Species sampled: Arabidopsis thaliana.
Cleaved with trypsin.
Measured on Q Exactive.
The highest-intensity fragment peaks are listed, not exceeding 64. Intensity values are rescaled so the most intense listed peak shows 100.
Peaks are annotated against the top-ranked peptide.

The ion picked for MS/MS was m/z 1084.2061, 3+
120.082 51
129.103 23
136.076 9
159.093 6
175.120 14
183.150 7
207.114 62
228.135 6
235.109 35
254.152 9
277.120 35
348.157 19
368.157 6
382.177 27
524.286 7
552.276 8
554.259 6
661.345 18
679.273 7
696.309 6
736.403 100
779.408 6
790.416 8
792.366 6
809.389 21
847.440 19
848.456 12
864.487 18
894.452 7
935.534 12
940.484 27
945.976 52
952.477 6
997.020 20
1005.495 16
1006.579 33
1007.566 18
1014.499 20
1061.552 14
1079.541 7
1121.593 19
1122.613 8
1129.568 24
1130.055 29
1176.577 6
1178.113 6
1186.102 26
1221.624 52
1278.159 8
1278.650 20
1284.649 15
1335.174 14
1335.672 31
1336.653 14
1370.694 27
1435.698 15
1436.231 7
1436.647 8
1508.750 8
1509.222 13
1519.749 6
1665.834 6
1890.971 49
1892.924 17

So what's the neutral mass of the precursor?
In daltons, 3249.596, from (m/z − 1.00728) × 3.

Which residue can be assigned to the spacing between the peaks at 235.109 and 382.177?
Difference 147.068, in line with phenylalanine (F) (residue mass 147.068).

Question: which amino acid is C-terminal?
Arginine [R].

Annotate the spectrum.
y1: 175.120
y6: 736.403
y7: 864.487
y8: 935.534
y9: 1006.579
y10: 1121.593
y11: 1284.649
y14: 1665.834
y17: 1890.971
y17++: 945.976
y18++: 1014.499
y20++: 1129.568
y21++: 1186.102
y22++: 1221.624
y23++: 1278.159
y24++: 1335.174
y25++: 1370.694
y27++: 1508.750
b2: 235.109
b3: 382.177
b6: 696.309
b7: 809.389
y18-H2O++: 1005.495
b6-NH3: 679.273
b7-NH3: 792.366
b26-H2O++: 1435.698
a2: 207.114
internal NL: 228.135
internal FE: 277.120
internal FEA: 348.157
internal TEH: 368.157
imm. F: 120.082
imm. Y: 136.076
y23++ isotope: 1278.650
y24++ isotope: 1335.672

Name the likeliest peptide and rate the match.
SFFEANLALTEHPGAFSFYDAAKPIYTSR
Est. probability: 99%

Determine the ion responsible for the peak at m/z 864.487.
m/z 864.487 is labelled y7, which refers to the last 7 residues (KPIYTSR), charge 1+.